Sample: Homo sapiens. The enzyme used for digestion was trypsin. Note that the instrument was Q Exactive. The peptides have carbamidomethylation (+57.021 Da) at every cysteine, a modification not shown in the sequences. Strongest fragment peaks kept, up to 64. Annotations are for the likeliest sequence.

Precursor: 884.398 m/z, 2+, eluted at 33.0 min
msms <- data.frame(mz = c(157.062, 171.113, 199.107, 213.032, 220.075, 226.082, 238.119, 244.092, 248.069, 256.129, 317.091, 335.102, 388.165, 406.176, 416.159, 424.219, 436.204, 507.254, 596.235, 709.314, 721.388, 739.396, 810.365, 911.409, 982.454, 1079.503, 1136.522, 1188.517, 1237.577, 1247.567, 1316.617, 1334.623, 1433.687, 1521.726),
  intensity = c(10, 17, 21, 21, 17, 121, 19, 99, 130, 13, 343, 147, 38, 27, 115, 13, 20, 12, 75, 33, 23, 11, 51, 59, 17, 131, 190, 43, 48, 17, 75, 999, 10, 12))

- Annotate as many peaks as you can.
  {"y4": 436.20, "y5 +C": 596.24, "y6 +I": 709.31, "y7 +T": 810.37, "y8 +T": 911.41, "y9 +A": 982.45, "y10 +P": 1079.50, "y11 +G": 1136.52, "y12 +T": 1237.58, "y13 +P": 1334.62, "y14 +V": 1433.69, "b2 +SC": 248.07, "b3 +S": 335.10, "y13-H2O": 1316.62, "b3-H2O": 317.09, "b4-H2O": 416.16, "a2": 220.08, "int. PT-CO": 171.11, "int. PT": 199.11, "int. PTG-H2O": 238.12, "int. PTG": 256.13, "int. PTGPA": 424.22}

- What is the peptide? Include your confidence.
  SCSVPTGPATTICSSDK (99%)